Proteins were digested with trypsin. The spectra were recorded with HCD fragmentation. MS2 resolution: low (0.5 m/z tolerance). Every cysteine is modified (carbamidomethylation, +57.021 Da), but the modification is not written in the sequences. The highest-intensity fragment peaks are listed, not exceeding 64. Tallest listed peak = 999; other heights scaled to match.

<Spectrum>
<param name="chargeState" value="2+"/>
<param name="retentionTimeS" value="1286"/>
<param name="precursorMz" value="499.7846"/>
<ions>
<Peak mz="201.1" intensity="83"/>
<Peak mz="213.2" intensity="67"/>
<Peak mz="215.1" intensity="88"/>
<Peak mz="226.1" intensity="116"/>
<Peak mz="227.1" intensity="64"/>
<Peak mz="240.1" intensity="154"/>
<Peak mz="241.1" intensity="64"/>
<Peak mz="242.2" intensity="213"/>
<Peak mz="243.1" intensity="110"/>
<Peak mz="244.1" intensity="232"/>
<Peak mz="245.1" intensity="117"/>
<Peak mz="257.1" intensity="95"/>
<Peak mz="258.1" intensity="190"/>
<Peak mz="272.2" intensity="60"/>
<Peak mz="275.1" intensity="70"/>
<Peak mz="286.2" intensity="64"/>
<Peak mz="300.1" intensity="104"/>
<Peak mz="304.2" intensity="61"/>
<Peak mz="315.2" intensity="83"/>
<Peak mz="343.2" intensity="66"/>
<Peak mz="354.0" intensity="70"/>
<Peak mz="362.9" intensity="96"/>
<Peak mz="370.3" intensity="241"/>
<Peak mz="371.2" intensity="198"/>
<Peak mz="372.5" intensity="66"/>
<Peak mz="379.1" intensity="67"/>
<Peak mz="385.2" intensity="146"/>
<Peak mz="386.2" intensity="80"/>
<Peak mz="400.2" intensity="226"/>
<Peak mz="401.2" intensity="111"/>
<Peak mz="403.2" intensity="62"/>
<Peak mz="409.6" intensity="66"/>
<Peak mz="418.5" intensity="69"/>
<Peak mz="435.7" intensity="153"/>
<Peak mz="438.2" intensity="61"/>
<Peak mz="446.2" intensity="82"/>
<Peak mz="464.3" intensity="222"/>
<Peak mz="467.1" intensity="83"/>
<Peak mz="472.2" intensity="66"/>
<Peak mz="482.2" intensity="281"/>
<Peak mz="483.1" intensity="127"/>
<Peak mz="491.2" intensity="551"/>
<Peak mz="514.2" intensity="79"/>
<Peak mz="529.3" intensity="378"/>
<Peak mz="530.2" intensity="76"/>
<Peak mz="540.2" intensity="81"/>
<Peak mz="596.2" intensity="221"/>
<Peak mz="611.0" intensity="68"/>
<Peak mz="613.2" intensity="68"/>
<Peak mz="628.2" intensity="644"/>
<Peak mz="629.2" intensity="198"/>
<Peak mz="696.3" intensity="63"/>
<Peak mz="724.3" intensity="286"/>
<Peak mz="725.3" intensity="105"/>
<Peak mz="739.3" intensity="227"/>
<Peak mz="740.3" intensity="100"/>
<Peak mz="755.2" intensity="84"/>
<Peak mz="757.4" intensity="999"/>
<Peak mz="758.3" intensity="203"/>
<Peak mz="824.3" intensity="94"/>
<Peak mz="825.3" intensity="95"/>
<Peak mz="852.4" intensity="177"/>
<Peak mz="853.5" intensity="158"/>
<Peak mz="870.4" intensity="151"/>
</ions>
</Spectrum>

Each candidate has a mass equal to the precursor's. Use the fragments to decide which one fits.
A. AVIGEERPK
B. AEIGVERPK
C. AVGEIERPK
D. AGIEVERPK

Final answer: D, AGIEVERPK.

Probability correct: 99%
Peak assignments:
m/z 244.1: y2
m/z 400.2: y3
m/z 529.3: y4
m/z 628.2: y5
m/z 757.4: y6
m/z 379.1: y6²⁺
m/z 870.4: y7
m/z 435.7: y7²⁺
m/z 464.3: y8²⁺
m/z 242.2: b3
m/z 852.4: b8
m/z 226.1: y2-H2O
m/z 739.3: y6-H2O
m/z 343.2: a4
m/z 491.2: prec-H2O²⁺
m/z 530.2: y4 M+1
m/z 629.2: y5 M+1
m/z 758.3: y6 M+1